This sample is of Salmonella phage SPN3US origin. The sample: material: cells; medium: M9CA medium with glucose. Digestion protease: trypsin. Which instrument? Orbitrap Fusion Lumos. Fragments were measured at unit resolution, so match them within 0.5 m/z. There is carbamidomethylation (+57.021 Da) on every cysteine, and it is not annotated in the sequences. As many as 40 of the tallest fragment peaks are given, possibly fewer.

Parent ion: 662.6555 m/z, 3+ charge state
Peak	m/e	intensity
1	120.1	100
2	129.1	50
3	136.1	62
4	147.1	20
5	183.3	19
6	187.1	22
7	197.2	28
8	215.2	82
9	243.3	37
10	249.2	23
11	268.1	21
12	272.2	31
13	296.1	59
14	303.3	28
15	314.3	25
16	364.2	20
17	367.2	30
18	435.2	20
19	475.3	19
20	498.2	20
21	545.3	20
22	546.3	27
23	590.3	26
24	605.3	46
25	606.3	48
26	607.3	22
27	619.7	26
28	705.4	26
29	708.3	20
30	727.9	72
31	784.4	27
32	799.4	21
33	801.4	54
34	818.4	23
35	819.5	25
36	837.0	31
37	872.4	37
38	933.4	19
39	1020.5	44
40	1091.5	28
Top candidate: ELAAFSQ[Deamidated]FASDLDDATRK, 85%
Modified residues: deamidation on Q7; Elemental formula: C86H132N22O32; Theoretical neutral mass: 1984.9378 Da; Bonds covered: 13 of 17; Observed mass: 1984.945 Da
Ion assignments: 120.1 (imm(F)), 215.2 (a2), 727.9 (y13²⁺), 296.1 (b3-H2O or y5²⁺), 801.4 (y14²⁺), 129.1 (y1-H2O), 1020.5 (y9), 243.3 (b2), 872.4 (y16²⁺), 837.0 (y15²⁺), 367.2 (b4-H2O), 1091.5 (y10), 303.3 (y2), 546.3 (y10²⁺), 590.3 (y5), 705.4 (y6), 314.3 (b3), 818.4 (y7), 147.1 (y1), 475.3 (y4), 933.4 (y8)